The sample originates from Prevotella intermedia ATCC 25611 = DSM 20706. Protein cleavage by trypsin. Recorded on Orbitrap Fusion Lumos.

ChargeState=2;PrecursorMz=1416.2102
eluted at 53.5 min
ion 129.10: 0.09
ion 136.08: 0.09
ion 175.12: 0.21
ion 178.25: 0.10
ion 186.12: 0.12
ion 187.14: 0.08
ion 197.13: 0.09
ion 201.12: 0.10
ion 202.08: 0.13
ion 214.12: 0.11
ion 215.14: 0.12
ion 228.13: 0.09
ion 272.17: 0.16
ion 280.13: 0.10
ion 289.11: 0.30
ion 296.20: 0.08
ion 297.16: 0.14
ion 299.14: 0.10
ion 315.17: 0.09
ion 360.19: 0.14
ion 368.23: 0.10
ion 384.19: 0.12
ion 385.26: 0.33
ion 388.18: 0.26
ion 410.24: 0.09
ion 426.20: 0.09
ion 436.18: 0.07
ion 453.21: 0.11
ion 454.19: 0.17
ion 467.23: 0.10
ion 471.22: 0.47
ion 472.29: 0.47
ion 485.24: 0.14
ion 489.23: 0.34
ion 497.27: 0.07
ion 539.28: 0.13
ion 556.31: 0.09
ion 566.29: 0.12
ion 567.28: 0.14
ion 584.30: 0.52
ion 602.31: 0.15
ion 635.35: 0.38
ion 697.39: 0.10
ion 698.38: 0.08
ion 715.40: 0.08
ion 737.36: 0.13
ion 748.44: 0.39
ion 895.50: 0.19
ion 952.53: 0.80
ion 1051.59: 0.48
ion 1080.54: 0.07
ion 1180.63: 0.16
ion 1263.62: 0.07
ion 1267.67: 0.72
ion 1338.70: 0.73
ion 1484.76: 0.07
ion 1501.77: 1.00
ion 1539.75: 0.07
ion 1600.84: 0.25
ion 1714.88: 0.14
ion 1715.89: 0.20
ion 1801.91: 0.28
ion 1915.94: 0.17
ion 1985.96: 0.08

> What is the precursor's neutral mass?
It comes to 2830.406 Da, via (m/z − 1.00728) × 2.

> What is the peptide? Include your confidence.
  SSNVTILNSNSNVYASEVGFLYSPLR [0.99]

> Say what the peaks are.
136.08 -> imm(Y); 175.12 -> y1; 186.12 -> internal-NV-CO; 187.14 -> internal-TI-CO; 197.13 -> internal-TI-H2O; 201.12 -> internal-VT; 202.08 -> internal-SN; 214.12 -> internal-NV; 215.14 -> internal-TI; 228.13 -> internal-LN; 289.11 -> b3; 297.16 -> internal-NVT-H2O; 315.17 -> internal-NVT; 360.19 -> a4; 368.23 -> y3-NH3; 385.26 -> y3; 388.18 -> b4; 471.22 -> b5-H2O; 472.29 -> y4; 489.23 -> b5; 584.30 -> b6-H2O; 602.31 -> b6; 635.35 -> y5; 697.39 -> b7-H2O; 698.38 -> b7-NH3; 715.40 -> b7; 748.44 -> y6; 895.50 -> y7; 952.53 -> y8; 1051.59 -> y9; 1180.63 -> y10; 1267.67 -> y11; 1338.70 -> y12; 1501.77 -> y13; 1600.84 -> y14; 1714.88 -> y15; 1715.89 -> y15 M+1; 1801.91 -> y16; 1915.94 -> y17; 1985.96 -> y18-NH3